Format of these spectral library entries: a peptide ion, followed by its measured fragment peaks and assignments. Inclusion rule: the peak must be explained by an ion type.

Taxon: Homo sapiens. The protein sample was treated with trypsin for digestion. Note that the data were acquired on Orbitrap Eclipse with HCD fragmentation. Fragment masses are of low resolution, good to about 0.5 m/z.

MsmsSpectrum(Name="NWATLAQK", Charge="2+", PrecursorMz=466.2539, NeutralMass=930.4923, peaks=[(86.1, 372, "immonium L/I"), (129.1, 227, "y1-H2O"), (147.1, 276, "y1"), (159.1, 434, "immonium W"), (258.2, 174, "y2-NH3"), (273.2, 999, "a2"), (284.1, 247, "b2-NH3"), (301.1, 168, "b2"), (346.2, 228, "y3"), (459.2, 279, "y4"), (560.4, 374, "y5"), (561.3, 144, "y5 M+1"), (631.4, 922, "y6")])
Reliability: 99%